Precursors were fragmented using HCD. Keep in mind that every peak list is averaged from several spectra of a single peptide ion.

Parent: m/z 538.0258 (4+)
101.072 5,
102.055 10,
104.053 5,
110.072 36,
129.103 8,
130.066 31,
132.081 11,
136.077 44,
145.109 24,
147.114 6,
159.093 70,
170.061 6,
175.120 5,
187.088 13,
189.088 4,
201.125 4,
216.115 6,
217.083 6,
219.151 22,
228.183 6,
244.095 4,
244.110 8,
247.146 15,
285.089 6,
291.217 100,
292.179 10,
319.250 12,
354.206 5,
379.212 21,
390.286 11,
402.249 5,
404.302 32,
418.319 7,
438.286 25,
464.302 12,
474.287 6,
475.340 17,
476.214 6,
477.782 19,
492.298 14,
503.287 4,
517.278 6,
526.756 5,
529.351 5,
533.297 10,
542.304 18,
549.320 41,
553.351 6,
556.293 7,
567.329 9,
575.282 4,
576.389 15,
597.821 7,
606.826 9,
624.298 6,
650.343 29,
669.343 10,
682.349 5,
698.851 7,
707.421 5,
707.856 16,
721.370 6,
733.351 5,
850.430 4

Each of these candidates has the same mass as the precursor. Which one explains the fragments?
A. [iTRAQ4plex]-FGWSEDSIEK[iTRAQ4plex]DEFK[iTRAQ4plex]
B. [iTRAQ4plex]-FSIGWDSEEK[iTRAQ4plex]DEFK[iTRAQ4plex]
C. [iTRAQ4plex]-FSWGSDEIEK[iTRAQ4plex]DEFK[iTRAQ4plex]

Option B. Ion types: b and y; matched: 7 for A, 13 for B and 8 for C.

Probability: 0.99
Peak identities: {"291.217": "y1", "438.286": "y2", "567.329": "y3", "477.782": "y5^2+", "542.304": "y6^2+", "606.826": "y7^2+", "650.343": "y8^2+", "707.856": "y9^2+", "292.179": "b1", "379.212": "b2", "492.298": "b3", "549.320": "b4", "850.430": "b6", "533.297": "y6-H2O^2+", "597.821": "y7-H2O^2+", "698.851": "y9-H2O^2+", "474.287": "b3-H2O", "464.302": "a3", "189.088": "SE-CO internal", "201.125": "SI internal", "216.115": "GW-CO internal", "217.083": "SE internal", "244.110": "GW internal", "402.249": "EK[iTRAQ4plex] internal", "517.278": "EK[iTRAQ4plex]D internal", "102.055": "immonium E", "159.093": "immonium W", "145.109": "cleaved tag"}